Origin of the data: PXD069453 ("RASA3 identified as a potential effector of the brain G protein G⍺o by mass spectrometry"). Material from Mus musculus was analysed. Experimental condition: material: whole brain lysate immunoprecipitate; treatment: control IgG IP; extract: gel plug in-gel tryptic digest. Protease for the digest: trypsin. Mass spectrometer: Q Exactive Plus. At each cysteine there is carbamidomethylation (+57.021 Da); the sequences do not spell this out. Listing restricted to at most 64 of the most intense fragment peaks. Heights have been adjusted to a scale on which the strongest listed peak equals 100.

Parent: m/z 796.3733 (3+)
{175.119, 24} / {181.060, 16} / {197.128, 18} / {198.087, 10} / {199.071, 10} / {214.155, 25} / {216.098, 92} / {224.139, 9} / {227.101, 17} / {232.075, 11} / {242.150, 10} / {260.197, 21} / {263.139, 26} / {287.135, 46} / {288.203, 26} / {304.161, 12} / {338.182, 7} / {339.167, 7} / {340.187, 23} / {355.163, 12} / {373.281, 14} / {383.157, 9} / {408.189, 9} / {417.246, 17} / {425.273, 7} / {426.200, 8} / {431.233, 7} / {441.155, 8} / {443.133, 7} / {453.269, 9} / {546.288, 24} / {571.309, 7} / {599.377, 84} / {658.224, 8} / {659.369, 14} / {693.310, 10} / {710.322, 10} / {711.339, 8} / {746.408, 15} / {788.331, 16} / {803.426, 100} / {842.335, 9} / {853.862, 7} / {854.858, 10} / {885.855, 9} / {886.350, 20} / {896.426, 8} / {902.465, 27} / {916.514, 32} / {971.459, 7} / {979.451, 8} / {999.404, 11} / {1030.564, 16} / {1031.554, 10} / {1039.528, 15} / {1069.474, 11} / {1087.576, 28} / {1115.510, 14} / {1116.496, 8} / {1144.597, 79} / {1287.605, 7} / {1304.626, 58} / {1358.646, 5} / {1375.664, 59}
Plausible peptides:
  QLNSFHSVM[Oxidation]CQHGMDPELIK | 90%
Formula: C101H159N29O32S3
Theoretical neutral mass: 2386.0868 Da
Share of listed intensity explained: 26%
Cleavages seen: 6 of 19
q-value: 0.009
Organism: Mus musculus
Observed mass: 2386.098 Da
Order not fixed by the main ion series: Q1-L2, N3-Q11, G13-D15, P16-E17, I19-K20
Ion assignments: 214.155 = a2, 224.139 = b2-H2O, 242.150 = b2, 260.197 = y2, 338.182 = b3-H2O, 339.167 = b3-NH3, 340.187 = internal PEL, 373.281 = y3, 426.200 = b4-NH3, 441.155 = internal HGMD, 453.269 = internal PELI, 599.377 = y5, 710.322 = b6-NH3, 885.855 = b15-H2O(2+), 886.350 = b15-NH3(2+), 896.426 = b8-NH3, 902.465 = y8, 999.404 = b17-NH3(2+), 1039.528 = y9